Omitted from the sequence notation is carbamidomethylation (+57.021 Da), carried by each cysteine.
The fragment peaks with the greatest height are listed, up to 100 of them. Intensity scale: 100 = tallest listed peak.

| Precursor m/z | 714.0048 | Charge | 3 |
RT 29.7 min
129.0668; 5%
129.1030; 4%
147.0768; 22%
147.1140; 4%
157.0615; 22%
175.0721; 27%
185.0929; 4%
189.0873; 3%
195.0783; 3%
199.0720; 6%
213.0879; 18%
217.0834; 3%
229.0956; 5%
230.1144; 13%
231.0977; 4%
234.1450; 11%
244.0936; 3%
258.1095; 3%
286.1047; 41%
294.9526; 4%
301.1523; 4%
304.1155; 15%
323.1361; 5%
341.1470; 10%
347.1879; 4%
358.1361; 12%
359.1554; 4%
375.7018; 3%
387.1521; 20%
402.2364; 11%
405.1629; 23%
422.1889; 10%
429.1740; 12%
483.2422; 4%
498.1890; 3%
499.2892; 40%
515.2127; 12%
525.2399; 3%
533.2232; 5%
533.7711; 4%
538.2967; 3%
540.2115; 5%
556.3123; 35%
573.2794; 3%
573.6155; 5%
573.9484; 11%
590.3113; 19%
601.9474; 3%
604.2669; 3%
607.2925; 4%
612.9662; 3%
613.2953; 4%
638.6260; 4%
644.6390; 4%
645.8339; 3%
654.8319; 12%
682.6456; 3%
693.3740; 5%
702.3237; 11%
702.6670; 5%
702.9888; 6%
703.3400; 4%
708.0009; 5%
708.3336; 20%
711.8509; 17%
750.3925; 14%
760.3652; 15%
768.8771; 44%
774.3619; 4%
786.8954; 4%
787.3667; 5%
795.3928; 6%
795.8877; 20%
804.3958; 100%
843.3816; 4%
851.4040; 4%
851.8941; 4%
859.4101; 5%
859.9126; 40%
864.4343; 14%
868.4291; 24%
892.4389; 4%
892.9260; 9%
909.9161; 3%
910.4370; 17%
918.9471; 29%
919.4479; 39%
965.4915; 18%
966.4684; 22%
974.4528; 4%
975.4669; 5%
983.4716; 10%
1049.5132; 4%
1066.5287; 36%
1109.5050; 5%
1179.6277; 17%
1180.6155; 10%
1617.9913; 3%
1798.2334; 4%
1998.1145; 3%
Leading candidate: SSETQANNELTTNGHGPPASK (0.99)
PTMs: none
Theoretical neutral mass: 2138.9829 Da
Intensity explained: 83%
Backbone bonds with an ion: 18 of 20
From protein: DNA polymerase delta subunit 3 (POLD3, Q15054)
Position in protein: 163-183
Taxon: Homo sapiens
Precursor neutral mass: 2138.993 Da
Residues whose order the peaks leave open: P18-A19
Identified fragments: 129.1030 (y1-H2O), 147.0768 (a2), 147.1140 (y1), 157.0615 (b2-H2O), 175.0721 (b2), 189.0873 (int(SE-CO)), 199.0720 (int(SE-H2O)), 213.0879 (int(ET-H2O)), 217.0834 (int(SE)), 229.0956 (int(NN)), 230.1144 (int(TQ)), 231.0977 (int(ET)), 234.1450 (y2), 244.0936 (int(NE)), 286.1047 (b3-H2O), 301.1523 (int(TQA)), 304.1155 (b3), 341.1470 (int(ETQ-H2O)), 347.1879 (y7++), 358.1361 (int(NNE)), 359.1554 (int(ETQ)), 375.7018 (y8++), 387.1521 (b4-H2O), 402.2364 (y4), 405.1629 (b4), 429.1740 (int(ANNE)), 483.2422 (y10++), 499.2892 (y5), 515.2127 (b5-H2O), 533.2232 (b5), 533.7711 (y11++), 538.2967 (y6-H2O), 556.3123 (y6), 590.3113 (y12++), 604.2669 (b6), 612.9662 (y18+++), 613.2953 (y18+++ M+1), 645.8339 (y13-H2O++), 654.8319 (y13++), 693.3740 (y7), 703.3400 (y14-NH3++), 708.0009 (precursor-H2O+++), 708.3336 (precursor-NH3+++), 711.8509 (y14++), 750.3925 (y8), 760.3652 (y15-NH3++), 768.8771 (y15++), 795.3928 (y16-H2O++), 795.8877 (y16-NH3++), 804.3958 (y16++), 859.4101 (y17-H2O++), 859.9126 (y17-NH3++), 864.4343 (y9), 868.4291 (y17++), 909.9161 (b18-NH3++), 910.4370 (y18-NH3++), 918.9471 (y18++), 919.4479 (y18++ M+1), 965.4915 (y10), 974.4528 (y19-H2O++), 983.4716 (y19++), 1049.5132 (y11-NH3), 1066.5287 (y11), 1179.6277 (y12)

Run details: Sampled organism(s): Homo sapiens. Fragment ions were generated by HCD.